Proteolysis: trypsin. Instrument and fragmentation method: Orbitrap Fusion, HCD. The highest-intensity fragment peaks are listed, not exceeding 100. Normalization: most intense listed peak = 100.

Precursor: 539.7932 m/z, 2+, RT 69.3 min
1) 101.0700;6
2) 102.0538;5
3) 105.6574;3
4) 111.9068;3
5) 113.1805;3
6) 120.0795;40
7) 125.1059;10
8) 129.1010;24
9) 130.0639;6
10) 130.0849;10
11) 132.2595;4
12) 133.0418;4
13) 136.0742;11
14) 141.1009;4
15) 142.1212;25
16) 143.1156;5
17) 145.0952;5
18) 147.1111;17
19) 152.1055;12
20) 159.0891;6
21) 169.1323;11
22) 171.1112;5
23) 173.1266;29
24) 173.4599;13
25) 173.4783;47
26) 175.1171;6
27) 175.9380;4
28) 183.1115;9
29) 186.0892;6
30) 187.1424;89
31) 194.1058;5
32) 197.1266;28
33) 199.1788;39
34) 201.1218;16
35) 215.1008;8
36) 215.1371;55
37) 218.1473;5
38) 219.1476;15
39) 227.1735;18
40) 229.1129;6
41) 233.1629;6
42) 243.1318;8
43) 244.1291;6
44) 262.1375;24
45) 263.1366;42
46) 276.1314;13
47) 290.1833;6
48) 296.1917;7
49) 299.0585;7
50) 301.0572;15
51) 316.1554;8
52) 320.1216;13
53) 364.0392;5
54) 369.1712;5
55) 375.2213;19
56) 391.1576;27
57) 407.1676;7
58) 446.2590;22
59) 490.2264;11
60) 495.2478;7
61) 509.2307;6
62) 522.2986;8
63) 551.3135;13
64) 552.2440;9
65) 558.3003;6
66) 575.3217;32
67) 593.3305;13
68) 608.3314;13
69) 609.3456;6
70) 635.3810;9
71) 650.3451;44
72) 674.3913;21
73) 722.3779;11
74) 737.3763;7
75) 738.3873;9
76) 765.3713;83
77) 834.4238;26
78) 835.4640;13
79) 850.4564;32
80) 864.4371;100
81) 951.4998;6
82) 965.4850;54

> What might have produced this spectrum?
LTVDGFAIDK (confident)

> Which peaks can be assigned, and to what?
147.1111 -> y1; 262.1375 -> y2; 375.2213 -> y3; 446.2590 -> y4; 650.3451 -> y6; 765.3713 -> y7; 864.4371 -> y8; 965.4850 -> y9; 215.1371 -> b2; 129.1010 -> y1-H2O; 130.0849 -> y1-NH3; 244.1291 -> y2-H2O; 197.1266 -> b2-H2O; 296.1917 -> b3-H2O; 187.1424 -> a2; 173.1266 -> TV-CO internal; 183.1115 -> TV-H2O internal; 201.1218 -> TV internal; 215.1008 -> VD internal; 276.1314 -> GFA internal; 320.1216 -> DGF internal; 391.1576 -> DGFA internal; 120.0795 -> imm(F)

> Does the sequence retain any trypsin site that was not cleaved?
There are none.

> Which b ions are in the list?
b2.

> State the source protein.
Large ribosomal subunit protein mL45 (ROHU_022143, A0A498N6J8), residues 2033 to 2042; number of other genes with the same peptide: 2.

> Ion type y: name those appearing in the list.
y1, y2, y3, y4, y6, y7, y8 and y9.